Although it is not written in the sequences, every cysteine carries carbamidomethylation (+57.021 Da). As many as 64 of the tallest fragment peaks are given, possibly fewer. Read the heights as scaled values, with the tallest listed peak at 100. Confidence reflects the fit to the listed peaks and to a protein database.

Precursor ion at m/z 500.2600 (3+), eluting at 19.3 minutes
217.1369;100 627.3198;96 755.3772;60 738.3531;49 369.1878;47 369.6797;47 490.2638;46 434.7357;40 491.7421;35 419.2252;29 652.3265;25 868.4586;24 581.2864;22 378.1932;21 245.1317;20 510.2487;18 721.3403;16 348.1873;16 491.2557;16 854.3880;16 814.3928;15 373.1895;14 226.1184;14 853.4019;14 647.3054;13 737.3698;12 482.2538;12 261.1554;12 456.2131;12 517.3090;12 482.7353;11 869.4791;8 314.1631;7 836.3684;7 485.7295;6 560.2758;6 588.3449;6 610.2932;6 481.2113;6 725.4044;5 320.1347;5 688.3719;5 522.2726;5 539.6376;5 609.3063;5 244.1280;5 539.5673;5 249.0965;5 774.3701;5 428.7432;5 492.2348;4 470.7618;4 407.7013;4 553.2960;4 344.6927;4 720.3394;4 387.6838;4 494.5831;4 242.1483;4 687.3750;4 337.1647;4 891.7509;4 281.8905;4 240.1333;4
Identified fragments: {"ML-CO internal": 217.1369, "y6+": 627.3198, "y7+": 755.3772, "y7-NH3+": 738.3531, "y7-H2O++": 369.1878, "y7-NH3++": 369.6797, "y5+": 490.2638, "y8++": 434.7357, "y9-NH3++": 491.7421, "y4+": 419.2252, "y8+": 868.4586, "y7++": 378.1932, "ML internal": 245.1317, "MLQH internal": 510.2487, "y3+": 348.1873, "y9-H2O++": 491.2557, "MLQ internal": 373.1895, "y7-H2O+": 737.3698, "y2+": 261.1554, "y6++": 314.1631, "y6-NH3+": 610.2932, "y6-H2O+": 609.3063, "y2-NH3+": 244.1280, "precursor-NH3+++": 494.5831, "LQ internal": 242.1483}
Best candidate: [Carbamyl]-GSIAKMLQHAASNK
Confidence in the match: probable, 90%
Chemical formula: C62H107N21O20S
Theoretical neutral mass: 1497.7722 Da
Intensity explained: 70%
Protein match: Ras GTPase-activating-like protein IQGAP1 (IQGAP1, P46940)
Residues: 1226-1239
Neutral mass: 1497.758 Da

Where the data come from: Organism: Homo sapiens. Spectra were acquired by HCD fragmentation.